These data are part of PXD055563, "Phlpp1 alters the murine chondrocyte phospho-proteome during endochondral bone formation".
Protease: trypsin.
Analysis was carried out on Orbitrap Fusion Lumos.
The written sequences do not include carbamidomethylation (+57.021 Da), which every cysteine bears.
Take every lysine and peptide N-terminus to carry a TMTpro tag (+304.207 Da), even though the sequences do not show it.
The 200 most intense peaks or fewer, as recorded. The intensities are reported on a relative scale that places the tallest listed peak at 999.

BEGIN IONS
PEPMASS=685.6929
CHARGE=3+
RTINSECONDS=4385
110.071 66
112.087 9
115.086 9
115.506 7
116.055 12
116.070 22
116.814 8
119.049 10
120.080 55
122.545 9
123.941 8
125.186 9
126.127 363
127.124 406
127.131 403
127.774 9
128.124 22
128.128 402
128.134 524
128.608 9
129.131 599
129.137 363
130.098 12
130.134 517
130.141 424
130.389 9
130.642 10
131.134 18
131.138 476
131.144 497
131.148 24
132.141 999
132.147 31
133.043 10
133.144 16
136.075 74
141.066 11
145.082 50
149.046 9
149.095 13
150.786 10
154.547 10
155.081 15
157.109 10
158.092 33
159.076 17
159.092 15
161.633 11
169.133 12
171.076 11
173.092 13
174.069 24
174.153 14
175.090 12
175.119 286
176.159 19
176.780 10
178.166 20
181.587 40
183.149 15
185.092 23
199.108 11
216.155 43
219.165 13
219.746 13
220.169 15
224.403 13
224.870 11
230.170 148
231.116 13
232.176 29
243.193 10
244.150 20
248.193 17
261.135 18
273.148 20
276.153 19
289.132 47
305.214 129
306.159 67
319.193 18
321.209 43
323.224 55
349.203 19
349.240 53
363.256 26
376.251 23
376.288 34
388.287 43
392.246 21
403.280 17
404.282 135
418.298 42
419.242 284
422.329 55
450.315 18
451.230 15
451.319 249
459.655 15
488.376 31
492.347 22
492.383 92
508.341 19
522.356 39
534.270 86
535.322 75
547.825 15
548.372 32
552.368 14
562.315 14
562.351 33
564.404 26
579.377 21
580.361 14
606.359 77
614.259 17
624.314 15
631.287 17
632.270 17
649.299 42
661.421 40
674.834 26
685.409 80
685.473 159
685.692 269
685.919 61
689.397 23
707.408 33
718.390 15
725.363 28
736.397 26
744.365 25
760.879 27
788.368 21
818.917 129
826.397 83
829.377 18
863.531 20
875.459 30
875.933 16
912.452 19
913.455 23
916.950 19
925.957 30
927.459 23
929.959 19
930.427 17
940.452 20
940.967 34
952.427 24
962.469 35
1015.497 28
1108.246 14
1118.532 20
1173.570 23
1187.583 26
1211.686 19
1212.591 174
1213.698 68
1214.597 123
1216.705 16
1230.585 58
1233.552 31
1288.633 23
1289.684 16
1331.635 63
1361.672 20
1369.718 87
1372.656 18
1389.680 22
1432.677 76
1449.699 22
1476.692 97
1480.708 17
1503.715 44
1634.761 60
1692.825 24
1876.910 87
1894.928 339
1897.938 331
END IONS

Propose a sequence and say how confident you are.
VMATTGGTNLRDDIMR 0.99

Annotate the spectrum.
112.087 immonium R-17, 126.127 reporter ion, 127.124 reporter ion, 127.131 reporter ion, 128.124 reporter ion, 128.128 reporter ion, 128.134 reporter ion, 129.131 reporter ion, 129.137 reporter ion, 130.134 reporter ion, 130.141 reporter ion, 131.134 reporter ion, 131.138 reporter ion, 131.144 reporter ion, 131.148 reporter ion, 132.141 reporter ion, 132.147 reporter ion, 133.144 reporter ion, 157.109 y1-18, 158.092 y1-17, 175.119 y1, 289.132 y2-17, 305.214 intact tag, 306.159 y2, 376.288 a1, 404.282 b1, 419.242 y3, 451.230 y7-17(2+), 534.270 y4, 535.322 b2, 606.359 b3, 624.314 y11(2+), 631.287 y5-18, 632.270 y5-17, 649.299 y5, 674.834 y12(2+), 685.692 prec(3+), 689.397 b4-18, 707.408 b4, 725.363 y13(2+), 760.879 y14(2+), 788.368 y6-17, 818.917 b13(2+), 826.397 y15(2+), 875.459 b14(2+), 1015.497 y8-17, 1173.570 y10-17, 1230.585 y11-17, 1331.635 y12-17, 1432.677 y13-17, 1449.699 y13, 1503.715 y14-17, 1634.761 y15-17

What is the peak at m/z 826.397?
The signal at m/z 826.397 corresponds to y15(2+), namely the last 15 residues (MATTGGTNLRDDIMR), charge 2+.